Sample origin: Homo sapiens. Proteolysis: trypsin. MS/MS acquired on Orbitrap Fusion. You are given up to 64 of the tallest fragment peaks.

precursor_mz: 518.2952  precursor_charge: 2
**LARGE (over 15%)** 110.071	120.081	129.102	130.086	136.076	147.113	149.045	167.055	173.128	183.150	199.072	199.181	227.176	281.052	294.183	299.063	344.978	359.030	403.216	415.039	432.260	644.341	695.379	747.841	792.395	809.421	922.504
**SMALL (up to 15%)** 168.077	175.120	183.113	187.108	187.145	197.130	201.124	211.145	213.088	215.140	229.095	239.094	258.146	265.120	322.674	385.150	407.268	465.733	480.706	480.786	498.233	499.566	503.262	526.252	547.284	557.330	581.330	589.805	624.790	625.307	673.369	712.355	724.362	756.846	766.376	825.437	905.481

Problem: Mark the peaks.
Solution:
y1+ +K: 147.113
y2+ +F: 294.183
y3+ +I: 407.268
y5+ +SS: 581.330
y6+ +N: 695.379
y7+ +N: 809.421
y8+ +L: 922.504
b2+ +IL: 227.176
y1-H2O+: 129.102
y1-NH3+: 130.086
y7-NH3+: 792.395
y8-NH3+: 905.481
a2+: 199.181
imm. F: 120.081

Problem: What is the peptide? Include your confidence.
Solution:
* ILNNSSIFK 0.99